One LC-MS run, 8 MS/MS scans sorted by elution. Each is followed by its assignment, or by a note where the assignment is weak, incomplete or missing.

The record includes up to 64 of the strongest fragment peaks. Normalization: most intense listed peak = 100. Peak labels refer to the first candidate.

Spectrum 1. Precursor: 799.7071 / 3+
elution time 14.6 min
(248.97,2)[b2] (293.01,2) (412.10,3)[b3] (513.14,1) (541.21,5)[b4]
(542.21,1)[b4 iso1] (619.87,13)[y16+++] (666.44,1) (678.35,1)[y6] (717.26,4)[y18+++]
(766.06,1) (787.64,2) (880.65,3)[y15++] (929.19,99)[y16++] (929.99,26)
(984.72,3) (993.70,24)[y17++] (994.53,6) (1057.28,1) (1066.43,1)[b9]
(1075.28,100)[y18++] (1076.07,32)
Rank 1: TFYEPGEEITYSC(pam)KPGYVSR
How sure: unlikely, 35%
Precursor neutral mass: 2396.099 Da

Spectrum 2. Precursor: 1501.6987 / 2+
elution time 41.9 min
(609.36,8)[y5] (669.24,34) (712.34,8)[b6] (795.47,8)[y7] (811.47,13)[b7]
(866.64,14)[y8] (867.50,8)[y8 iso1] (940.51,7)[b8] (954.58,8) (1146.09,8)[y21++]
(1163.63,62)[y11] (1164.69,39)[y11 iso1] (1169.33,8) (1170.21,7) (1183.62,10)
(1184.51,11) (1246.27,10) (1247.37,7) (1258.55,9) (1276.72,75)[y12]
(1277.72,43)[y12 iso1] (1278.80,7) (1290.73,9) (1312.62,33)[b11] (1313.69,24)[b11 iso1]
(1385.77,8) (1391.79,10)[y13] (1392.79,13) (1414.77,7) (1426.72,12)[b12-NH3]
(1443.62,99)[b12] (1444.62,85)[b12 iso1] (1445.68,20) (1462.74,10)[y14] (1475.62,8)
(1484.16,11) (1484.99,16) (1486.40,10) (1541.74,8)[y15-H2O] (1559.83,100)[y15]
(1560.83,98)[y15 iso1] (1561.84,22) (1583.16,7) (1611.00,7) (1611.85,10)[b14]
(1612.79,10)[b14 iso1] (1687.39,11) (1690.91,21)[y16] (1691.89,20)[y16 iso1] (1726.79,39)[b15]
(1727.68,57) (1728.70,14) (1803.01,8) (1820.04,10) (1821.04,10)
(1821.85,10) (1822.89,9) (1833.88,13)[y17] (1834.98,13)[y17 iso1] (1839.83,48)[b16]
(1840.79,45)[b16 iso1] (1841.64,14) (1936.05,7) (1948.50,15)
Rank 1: SHC(cam)IAE(me)VENDE(me)MPADLPSLAADFVESK
How sure: likely, 65%
Other contenders: SHC(cam)IAE(me)VEND(me)EMPADLPSLAADFVESK (unlikely, 10%); SHC(cam)IAE(me)VE(me)NDEMPADLPSLAADFVESK (unlikely, 10%)
The peaks do not settle the modification site.
Precursor neutral mass: 3001.383 Da

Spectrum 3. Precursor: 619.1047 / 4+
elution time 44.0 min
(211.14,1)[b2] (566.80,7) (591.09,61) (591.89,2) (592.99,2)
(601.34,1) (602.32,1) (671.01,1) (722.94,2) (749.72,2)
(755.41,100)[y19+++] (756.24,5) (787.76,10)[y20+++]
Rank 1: IPPGVFSKLENLLLLDLQH(cam)NR
How sure: unlikely, 25%
Other contenders: IPPGVFSKLENLLLLD(cam)LQHNR (unlikely, 5%); (cam)-IPPGVFSKLENLLLLDLQHNR (unlikely, 5%)
The peaks do not settle the modification site.
Precursor neutral mass: 2472.390 Da

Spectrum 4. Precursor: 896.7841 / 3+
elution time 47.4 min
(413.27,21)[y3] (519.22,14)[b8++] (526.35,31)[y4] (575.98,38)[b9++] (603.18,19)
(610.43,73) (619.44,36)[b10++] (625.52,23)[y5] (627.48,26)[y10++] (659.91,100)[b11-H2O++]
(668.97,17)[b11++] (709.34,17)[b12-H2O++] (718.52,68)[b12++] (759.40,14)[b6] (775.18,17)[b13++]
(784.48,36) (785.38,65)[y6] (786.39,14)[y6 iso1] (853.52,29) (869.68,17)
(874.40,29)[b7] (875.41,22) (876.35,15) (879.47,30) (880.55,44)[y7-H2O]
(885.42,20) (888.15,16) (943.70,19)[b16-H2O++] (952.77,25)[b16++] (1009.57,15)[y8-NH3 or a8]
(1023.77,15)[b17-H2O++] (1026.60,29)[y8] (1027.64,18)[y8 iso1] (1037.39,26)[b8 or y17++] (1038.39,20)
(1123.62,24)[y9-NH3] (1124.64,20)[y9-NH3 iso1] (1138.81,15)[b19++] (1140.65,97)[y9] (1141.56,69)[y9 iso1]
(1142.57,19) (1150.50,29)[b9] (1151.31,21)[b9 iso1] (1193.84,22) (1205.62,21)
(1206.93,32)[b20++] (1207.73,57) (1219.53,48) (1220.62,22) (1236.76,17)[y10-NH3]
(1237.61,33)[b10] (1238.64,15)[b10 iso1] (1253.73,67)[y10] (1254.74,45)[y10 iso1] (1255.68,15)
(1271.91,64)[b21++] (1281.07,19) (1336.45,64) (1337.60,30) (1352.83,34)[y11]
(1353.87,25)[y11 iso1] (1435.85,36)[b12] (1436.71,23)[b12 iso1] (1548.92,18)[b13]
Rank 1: RMPC(cam)AE(me)DYLSVVLNQLC(cam)VLHEK
How sure: possible, 50%
Other contenders: R(me)MPC(cam)AEDYLSVVLNQLC(cam)VLHEK (unlikely, 30%); RMPC(cam)AED(me)YLSVVLNQLC(cam)VLHEK (unlikely, 5%)
The peaks do not settle the modification site.
Precursor neutral mass: 2687.330 Da

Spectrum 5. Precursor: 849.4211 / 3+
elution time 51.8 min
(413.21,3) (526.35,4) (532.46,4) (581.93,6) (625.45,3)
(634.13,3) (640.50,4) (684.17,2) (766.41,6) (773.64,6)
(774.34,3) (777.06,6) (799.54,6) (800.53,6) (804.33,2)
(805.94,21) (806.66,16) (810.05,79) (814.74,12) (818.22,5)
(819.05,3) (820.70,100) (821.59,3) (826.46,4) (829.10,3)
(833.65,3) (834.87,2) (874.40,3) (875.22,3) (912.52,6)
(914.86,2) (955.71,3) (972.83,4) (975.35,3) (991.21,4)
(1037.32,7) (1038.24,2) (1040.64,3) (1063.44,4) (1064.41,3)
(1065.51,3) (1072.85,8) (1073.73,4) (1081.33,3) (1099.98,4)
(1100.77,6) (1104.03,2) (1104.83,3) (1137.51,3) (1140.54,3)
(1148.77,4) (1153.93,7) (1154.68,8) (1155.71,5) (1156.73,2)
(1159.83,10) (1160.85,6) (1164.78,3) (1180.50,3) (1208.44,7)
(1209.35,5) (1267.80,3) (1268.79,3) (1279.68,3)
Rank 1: no confident match
Precursor neutral mass: 2545.241 Da

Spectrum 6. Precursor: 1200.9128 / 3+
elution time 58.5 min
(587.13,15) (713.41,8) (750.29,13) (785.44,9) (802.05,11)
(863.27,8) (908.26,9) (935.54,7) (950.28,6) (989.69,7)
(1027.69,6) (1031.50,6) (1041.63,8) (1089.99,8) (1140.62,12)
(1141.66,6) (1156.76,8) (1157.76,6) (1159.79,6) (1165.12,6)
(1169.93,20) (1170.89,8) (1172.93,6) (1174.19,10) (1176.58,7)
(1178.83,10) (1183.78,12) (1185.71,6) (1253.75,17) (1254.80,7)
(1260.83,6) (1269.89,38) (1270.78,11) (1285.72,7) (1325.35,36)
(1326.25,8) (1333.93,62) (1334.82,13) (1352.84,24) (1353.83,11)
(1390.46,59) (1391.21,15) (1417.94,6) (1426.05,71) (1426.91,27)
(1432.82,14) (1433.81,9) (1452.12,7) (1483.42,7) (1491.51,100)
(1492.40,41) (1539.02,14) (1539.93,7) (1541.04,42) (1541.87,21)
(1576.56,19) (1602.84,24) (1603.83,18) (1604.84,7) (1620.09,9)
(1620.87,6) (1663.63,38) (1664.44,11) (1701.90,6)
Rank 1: unidentified
Precursor neutral mass: 3599.717 Da

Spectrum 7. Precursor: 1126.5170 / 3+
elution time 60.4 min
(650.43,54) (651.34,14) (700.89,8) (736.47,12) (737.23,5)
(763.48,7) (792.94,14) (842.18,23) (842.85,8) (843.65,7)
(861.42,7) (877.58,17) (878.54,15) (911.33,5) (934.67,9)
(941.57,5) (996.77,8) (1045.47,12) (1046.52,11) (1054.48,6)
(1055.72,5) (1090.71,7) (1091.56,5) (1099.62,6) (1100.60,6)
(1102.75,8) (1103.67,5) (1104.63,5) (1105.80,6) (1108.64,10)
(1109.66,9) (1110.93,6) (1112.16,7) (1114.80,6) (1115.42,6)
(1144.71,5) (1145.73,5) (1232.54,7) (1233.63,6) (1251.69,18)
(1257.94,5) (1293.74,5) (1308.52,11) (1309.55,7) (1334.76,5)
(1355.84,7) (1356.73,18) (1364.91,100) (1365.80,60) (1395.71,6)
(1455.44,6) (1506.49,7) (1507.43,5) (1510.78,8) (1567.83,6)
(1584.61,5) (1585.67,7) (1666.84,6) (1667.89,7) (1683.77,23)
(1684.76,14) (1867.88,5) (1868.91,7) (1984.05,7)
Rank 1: not identified
Precursor neutral mass: 3376.529 Da

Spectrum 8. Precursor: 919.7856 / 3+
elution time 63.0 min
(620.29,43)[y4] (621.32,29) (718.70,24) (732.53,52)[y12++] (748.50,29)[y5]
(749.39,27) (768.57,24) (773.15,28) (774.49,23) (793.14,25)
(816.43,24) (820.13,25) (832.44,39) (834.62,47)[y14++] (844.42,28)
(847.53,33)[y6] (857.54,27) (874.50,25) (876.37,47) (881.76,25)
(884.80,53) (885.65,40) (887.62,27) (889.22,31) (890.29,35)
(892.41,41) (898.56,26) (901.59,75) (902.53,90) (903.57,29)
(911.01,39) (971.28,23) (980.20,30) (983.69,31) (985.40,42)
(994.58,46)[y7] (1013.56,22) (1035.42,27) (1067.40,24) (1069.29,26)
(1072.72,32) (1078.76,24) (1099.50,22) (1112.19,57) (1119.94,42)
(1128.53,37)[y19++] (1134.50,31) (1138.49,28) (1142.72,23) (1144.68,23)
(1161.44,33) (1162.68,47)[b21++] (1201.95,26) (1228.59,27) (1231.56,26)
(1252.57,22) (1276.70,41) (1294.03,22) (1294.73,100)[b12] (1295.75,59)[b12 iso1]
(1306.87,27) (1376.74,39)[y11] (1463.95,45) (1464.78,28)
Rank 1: ESATITC(pam)LVTGFSPADVFVQWMQR
How sure: unlikely, 35%
Precursor neutral mass: 2756.335 Da

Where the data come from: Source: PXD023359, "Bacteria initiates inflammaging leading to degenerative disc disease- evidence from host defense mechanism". The biological source of the sample is Homo sapiens. Sample conditions: clinical group: herniated disc. The peptides result from digestion with trypsin. Recorded with CID fragmentation (instrument: LTQ Orbitrap Velos). Fragment m/z values are accurate only to about 0.5.